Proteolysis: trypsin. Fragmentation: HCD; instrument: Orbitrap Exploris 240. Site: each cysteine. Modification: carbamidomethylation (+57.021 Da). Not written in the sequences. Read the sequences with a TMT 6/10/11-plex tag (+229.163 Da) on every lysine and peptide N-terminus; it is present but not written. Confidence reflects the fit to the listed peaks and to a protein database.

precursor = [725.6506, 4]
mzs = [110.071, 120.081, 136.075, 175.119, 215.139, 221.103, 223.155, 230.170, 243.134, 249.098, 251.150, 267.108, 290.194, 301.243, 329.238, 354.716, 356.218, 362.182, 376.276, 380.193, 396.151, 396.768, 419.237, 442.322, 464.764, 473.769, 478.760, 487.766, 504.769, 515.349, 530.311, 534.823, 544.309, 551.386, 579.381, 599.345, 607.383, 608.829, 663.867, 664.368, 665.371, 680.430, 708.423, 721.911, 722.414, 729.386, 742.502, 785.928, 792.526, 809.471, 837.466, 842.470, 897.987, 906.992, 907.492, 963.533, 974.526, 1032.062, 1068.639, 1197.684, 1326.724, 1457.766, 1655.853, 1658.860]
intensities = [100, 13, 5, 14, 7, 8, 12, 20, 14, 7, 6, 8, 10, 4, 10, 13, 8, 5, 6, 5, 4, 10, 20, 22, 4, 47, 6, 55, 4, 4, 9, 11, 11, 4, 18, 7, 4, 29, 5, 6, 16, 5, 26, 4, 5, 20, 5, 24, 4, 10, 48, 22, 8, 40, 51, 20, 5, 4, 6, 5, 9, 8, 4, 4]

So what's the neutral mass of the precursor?
(m/z − 1.00728) × 4 = 2898.573 Da.

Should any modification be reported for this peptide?
Modifications to report: none.

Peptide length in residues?
Peptide length = 19 residues.

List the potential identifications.
VLHEEHIELLMEEFEFLKR
Reliability: almost certain

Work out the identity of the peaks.
- immonium H, 110.07
- b6²⁺, 487.77
- y12²⁺+i, 907.49
- b5, 837.47
- y12²⁺, 906.99
- b8²⁺, 608.83
- b4, 708.42
- y10²⁺, 785.93
- b2, 442.32
- y11²⁺, 842.47
- y13²⁺, 963.53
- b5²⁺, 419.24
- tag ion, 230.17
- y9²⁺, 729.39
- b3, 579.38
- b9²⁺, 665.37
- y1, 175.12
- internal-IE, 243.13
- immonium F, 120.08
- b4²⁺, 354.72
- internal-LH-CO, 223.16
- b7²⁺, 544.31
- y6²⁺, 534.82
- a5, 809.47
- b3²⁺, 290.19
- b1, 329.24
- y4²⁺, 396.77
- y8, 1326.72
- internal-HE, 267.11
- internal-IEL, 356.22
- y12-H2O²⁺, 897.99
- y9, 1457.77
- y7²⁺, 599.35
- internal-HE-H2O, 249.10
- internal-IE-CO, 215.14
- b6-H2O²⁺, 478.76
- internal-LH, 251.15
- y6, 1068.64
- y8²⁺+i, 664.37
- y8²⁺, 663.87
- internal-LHE, 380.19
- b6, 974.53
- a4, 680.43
- y7, 1197.68
- internal-LHE-H2O, 362.18
- b10²⁺+i, 722.41
- a3, 551.39
- internal-HEE, 396.15
- y14²⁺, 1032.06
- b10²⁺, 721.91
- y4, 792.53
- a1, 301.24
- y2-NH3, 515.35

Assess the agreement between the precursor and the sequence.
m/z (calc) = 725.6503; error = +0.5 ppm.

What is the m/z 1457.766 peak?
The peak at m/z 1457.766 is assigned to y9, which represents the last 9 residues (MEEFEFLKR), charge 1+.

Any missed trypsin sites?
1, on the C-terminal side of K18.

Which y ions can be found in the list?
y1, y4, y6, y7, y8, y9, y10, y11, y12, y13 and y14.